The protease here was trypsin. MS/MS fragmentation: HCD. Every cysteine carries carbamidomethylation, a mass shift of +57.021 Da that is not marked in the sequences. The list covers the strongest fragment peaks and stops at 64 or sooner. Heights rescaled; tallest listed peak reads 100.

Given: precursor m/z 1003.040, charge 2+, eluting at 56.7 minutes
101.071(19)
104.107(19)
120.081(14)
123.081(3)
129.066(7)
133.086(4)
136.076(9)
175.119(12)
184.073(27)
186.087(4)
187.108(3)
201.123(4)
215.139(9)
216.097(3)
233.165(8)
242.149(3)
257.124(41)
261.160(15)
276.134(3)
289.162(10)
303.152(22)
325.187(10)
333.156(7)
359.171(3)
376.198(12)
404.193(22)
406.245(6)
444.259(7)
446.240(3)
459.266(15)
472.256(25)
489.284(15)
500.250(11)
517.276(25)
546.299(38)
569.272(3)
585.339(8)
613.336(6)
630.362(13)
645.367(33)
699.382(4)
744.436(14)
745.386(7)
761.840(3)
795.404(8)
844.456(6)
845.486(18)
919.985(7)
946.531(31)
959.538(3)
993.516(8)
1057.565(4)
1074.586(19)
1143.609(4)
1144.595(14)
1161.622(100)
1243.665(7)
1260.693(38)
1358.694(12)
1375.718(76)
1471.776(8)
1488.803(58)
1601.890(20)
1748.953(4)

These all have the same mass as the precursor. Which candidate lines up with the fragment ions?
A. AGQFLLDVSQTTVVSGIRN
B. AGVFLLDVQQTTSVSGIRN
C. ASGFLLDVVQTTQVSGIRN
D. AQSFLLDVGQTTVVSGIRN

Selected: A, AGQFLLDVSQTTVVSGIRN. b and y ions with a match: 21 for A, 5 for B, 5 for C and 8 for D.

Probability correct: 99%
Fragment annotation:
1161.622,y11
1375.718,y13
1488.803,y14
257.124,b3
546.299,y5
1260.693,y12
645.367,y6
946.531,y9
517.276,b5
404.193,b4
1601.890,y15
101.071,a2
1074.586,y10
845.486,y8
489.284,a5
459.266,y4
261.160,int FL
1144.595,y11-NH3
744.436,y7
120.081,immonium F
630.362,b6
376.198,a4
1358.694,y13-NH3
500.250,b5-NH3
289.162,y2
233.165,int FL-CO
1471.776,y14-NH3
745.386,b7
129.066,b2
333.156,int GQF
1243.665,y12-NH3
844.456,b8
613.336,b6-NH3
186.087,int GQ
201.123,int TV
1057.565,y10-NH3
1748.953,y16
1143.609,y11-H2O
216.097,int SQ
276.134,int QF
187.108,int VS
446.240,int GQFL